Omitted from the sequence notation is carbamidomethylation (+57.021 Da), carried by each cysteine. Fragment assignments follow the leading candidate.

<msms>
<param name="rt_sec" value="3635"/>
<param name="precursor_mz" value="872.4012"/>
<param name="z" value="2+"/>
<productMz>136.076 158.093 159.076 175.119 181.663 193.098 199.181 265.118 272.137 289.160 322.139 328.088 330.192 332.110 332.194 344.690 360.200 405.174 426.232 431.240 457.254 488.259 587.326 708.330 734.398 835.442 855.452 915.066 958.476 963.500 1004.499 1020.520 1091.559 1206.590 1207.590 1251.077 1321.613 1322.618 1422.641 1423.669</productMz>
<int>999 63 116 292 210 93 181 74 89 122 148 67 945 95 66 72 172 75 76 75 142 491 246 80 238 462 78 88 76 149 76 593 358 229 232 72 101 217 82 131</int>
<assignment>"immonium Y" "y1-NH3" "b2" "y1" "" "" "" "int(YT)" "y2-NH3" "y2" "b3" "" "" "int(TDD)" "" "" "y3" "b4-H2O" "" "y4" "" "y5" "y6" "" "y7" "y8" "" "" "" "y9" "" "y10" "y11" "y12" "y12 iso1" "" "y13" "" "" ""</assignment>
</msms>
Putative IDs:
1) TGYTDDAGQTFVGAANR: 99%
PTMs: none; Mass error: +1.1 ppm; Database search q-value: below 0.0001; Protein: D-alanyl-D-alanine carboxypeptidase DacB1 (dacB1, O53380); Protein positions: 283-299; Neutral mass: 1742.788 Da

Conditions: Sample from Mycobacterium tuberculosis H37Rv. The digesting enzyme was trypsin. The measurements were made on Orbitrap Eclipse.